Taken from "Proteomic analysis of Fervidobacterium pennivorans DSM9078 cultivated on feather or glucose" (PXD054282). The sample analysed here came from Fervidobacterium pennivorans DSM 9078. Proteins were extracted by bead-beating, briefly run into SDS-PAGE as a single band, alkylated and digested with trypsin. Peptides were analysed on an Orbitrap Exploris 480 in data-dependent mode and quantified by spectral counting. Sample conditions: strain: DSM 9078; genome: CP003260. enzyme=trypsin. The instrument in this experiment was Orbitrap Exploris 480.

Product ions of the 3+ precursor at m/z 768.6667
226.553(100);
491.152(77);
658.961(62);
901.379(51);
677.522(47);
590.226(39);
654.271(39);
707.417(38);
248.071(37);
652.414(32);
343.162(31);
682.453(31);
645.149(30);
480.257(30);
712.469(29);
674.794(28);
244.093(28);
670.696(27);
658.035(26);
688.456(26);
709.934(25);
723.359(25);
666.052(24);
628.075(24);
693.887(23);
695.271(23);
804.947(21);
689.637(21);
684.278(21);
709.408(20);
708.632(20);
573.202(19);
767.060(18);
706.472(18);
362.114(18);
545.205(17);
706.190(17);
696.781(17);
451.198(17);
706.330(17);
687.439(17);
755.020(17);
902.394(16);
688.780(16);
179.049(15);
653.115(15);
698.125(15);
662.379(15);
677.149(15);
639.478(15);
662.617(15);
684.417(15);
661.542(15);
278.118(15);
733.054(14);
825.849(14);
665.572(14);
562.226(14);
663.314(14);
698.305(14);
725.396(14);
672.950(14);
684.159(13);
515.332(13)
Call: WATHGTPNDTNAHPHTDC[Carbamidomethyl]SGK (confidence 0.60); else other (confidence 0.40)
Neutral mass: 2302.978 Da
Peak labels: y4 = 451.198, y8 = 901.379, y15++ = 825.849, y12-NH3++ = 654.271